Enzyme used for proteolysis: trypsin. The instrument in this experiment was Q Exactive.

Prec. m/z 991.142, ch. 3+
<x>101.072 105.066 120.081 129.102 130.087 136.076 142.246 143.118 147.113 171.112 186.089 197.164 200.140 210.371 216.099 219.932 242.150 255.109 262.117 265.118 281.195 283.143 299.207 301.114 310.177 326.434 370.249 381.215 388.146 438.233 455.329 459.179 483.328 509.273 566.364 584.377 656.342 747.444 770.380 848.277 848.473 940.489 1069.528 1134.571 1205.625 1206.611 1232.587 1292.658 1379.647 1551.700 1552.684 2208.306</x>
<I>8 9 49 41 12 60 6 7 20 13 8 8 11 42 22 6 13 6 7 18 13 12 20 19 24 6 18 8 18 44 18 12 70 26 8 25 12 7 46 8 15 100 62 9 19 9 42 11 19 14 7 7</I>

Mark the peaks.
y(1) +K at 147.113, y(2) +Y at 310.177, y(3) +A at 381.215, y(4) +G at 438.233, y(5) +A at 509.273, y(6) +F at 656.342, y(7) +N at 770.380, y(9) +GI at 940.489, y(10) +E at 1069.528, y(11) +Y at 1232.587, y(12) +F at 1379.647, y(14) +GD at 1551.700, b(2) +KA at 200.140, b(3) +V at 299.207, b(4) +A at 370.249, b(5) +I at 483.328, b(6) +T at 584.377, b(7) +Y at 747.444, b(8) +T at 848.473, b(12) at 1134.571, b(13) +A at 1205.625, b(14) +S at 1292.658, y(1)-18 at 129.102, y(1)-17 at 130.087, b(3)-18 at 281.195, b(6)-18 at 566.364, internal AV-28 at 143.118, internal AV at 171.112, internal QG at 186.089, internal SQ at 216.099, internal AVA at 242.150, internal NF at 262.117, internal TY at 265.118, internal QGD at 301.114, internal SQGD at 388.146, imm Q at 101.072, imm F at 120.081, imm Y at 136.076

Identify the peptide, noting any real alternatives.
KAVAITYTGDGGASQGDFYEGINFAGAYK - 99%

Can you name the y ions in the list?
y1, y2, y3, y4, y5, y6, y7, y9, y10, y11, y12 and y14.

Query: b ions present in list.
b2, b3, b4, b5, b6, b7, b8, b12, b13 and b14.